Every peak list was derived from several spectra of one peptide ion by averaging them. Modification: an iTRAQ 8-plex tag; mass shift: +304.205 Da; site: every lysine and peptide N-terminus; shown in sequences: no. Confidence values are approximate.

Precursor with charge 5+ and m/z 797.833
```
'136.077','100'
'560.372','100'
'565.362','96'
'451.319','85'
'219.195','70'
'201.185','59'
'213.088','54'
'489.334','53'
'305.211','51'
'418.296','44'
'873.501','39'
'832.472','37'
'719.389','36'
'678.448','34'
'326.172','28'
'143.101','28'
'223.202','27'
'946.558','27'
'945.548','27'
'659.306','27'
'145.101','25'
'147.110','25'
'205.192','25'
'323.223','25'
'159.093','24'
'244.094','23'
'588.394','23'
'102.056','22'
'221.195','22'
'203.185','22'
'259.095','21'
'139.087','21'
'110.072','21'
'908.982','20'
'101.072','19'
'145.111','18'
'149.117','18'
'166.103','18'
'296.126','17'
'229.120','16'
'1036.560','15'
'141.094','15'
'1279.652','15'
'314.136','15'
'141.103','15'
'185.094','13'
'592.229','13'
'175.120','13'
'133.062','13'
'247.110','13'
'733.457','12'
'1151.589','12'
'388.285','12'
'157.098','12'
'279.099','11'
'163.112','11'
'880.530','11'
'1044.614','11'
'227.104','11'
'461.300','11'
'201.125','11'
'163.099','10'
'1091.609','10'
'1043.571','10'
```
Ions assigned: 451.32 y1, 565.36 y2, 678.45 y3, 418.30 b1, 489.33 b2, 560.37 b3, 873.50 b6, 1036.56 b7, 1151.59 b8, 1279.65 b9, 946.56 y6-NH3, 296.13 int(PSE-H2O), 314.14 int(PSE), 326.17 int(PDL), 592.23 int(PSEYN(+0.98)), 659.31 int(PDLFAD), 733.46 int(SNVK), 101.07 Imm-Q, 102.06 Imm-E, 136.08 Imm-Y, 305.21 cleaved tag
Candidate sequences:
1. LAAPSEYN(+0.98)QVEYFSNVKPDLFADVINK: highly likely, 90%
Intensity explained: 47%; Protein's organism: Escherichia coli; Order not shown by the fragments: P4-E6, V10-V24

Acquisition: Taxonomy: Escherichia coli. How were the ions fragmented? By HCD.